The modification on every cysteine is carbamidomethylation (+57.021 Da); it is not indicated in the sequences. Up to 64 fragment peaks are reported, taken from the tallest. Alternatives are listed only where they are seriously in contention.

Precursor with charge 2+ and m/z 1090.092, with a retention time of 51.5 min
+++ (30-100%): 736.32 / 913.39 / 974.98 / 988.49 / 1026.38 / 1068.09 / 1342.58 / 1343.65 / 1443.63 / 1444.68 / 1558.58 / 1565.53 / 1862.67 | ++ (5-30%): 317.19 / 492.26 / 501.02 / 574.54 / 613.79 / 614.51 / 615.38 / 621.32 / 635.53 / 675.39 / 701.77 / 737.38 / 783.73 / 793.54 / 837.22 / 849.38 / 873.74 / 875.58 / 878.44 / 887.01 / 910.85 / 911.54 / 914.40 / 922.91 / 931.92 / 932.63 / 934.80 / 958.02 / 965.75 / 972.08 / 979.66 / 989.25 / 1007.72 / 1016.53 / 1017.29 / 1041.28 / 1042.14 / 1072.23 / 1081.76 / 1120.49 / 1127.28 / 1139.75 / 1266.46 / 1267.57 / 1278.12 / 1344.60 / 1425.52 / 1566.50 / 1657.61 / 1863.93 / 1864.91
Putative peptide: TEKYVDTPFGKPSDALILGK
Assignment confidence: 0.99
Chemical formula: C100H159N23O31
Theoretical neutral mass: 2178.1572 Da
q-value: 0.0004
From protein: S-methyl-5'-thioadenosine phosphorylase (MTAP, Q13126)
Position in protein: 30-49
Species: Homo sapiens
Measured neutral mass: 2178.169 Da
Peak identities: y3 = 317.19, b5 = 621.32, b6 = 736.32, b6 isotope = 737.38, b14++ = 783.73, b7 = 837.22, y17++ = 910.85, y9 = 913.39, y9 isotope = 914.40, b17++ = 931.92, y18-H2O++ = 965.75, y18++ = 974.98, b18++ = 988.49, b11 = 1266.46, b11 isotope = 1267.57, y13 = 1342.58, y13 isotope = 1343.65, y14 = 1443.63, y14 isotope = 1444.68, y15 = 1558.58, b14 = 1565.53, b14 isotope = 1566.50, y16 = 1657.61, b17 = 1862.67

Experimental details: The biological material was derived from Homo sapiens. Conditions of this sample: material: cultured cells; health: colorectal cancer; mixed cell lines: SW480 (non-metastatic) and SW620 (metastatic). The peptides result from digestion with trypsin. Instrument of acquisition: LTQ Orbitrap Velos. MS2 resolution: low (0.5 m/z tolerance).